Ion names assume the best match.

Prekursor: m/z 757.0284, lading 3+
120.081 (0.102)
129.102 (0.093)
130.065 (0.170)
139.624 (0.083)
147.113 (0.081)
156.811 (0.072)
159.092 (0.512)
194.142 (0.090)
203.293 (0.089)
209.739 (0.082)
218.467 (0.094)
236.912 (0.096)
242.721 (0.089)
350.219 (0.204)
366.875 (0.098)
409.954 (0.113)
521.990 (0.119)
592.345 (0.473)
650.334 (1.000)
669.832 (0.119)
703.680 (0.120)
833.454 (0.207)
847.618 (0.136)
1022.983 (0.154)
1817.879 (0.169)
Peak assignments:
120.081  imm F
129.102  y1-H2O
147.113  y1
159.092  imm W
350.219  b3
592.345  b5
650.334  y5
833.454  b8
Best hit: VIHIEPGSWAGADNGDPQFMK
Assignment confidence: 0.90
Could also be: none
Formula: C101H149N27O31S | Intensity explained: 59% | Backbone bonds with an ion: 5 of 20 | Observed mass: 2268.063 Da

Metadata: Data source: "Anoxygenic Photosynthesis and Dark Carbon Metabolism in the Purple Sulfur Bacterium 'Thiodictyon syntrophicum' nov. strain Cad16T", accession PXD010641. The specimen is from Candidatus Thiodictyon syntrophicum str. Cad16. Cell pellets lysed in sodium deoxycholate, sonicated, digested with iST kit; nanoLC C18 column, Q Exactive DDA, label-free quantification with MaxQuant. The protease here was trypsin. Note that the data were acquired on Q Exactive with HCD fragmentation.